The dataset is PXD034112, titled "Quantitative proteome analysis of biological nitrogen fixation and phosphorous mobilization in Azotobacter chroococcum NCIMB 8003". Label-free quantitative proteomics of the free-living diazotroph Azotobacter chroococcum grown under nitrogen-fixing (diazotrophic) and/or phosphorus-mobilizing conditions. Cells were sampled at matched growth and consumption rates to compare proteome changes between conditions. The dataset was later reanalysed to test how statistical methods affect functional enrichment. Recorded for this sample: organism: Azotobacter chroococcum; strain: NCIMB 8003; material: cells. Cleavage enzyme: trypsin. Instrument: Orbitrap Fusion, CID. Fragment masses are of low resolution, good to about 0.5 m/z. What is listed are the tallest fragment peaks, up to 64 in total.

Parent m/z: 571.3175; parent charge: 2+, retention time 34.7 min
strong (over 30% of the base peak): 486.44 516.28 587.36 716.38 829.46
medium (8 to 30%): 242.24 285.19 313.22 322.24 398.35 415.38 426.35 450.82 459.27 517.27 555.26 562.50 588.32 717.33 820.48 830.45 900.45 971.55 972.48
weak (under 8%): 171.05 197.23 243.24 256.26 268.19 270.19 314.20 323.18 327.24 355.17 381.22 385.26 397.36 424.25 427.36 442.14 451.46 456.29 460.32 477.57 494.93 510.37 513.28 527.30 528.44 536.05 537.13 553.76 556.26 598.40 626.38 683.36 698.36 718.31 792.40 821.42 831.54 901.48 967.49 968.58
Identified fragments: 322.24 (y(2)) | 459.27 (y(3)) | 516.28 (y(4)) | 587.36 (y(5)) | 716.38 (y(6)) | 829.46 (y(7)) | 415.38 (y(7)^2) | 900.45 (y(8)) | 450.82 (y(8)^2) | 971.55 (y(9)) | 486.44 (y(9)^2) | 171.05 (b(2)) | 242.24 (b(3)) | 313.22 (b(4)) | 426.35 (b(5)) | 555.26 (b(6)) | 626.38 (b(7)) | 683.36 (b(8)) | 820.48 (b(9)) | 967.49 (b(10)) | 698.36 (y(6)-H2O) | 285.19 (a(4)) | 398.35 (a(5)) | 562.50 (prec-H2O^2) | 427.36 (b(5)+i) | 460.32 (y(3)+i) | 517.27 (y(4)+i) | 556.26 (b(6)+i) | 588.32 (y(5)+i) | 717.33 (y(6)+i) | 821.42 (b(9)+i) | 830.45 (y(7)+i) | 901.48 (y(8)+i) | 968.58 (b(10)+i) | 972.48 (y(9)+i)
Assignment: AVAAIEAGHFR 99%
Chemical formula: C51H80N16O14; Calculated monoisotopic mass: 1140.6040 Da; Explained intensity: 86%; Backbone bonds with an ion: 9 of 10; Measured neutral mass: 1140.620 Da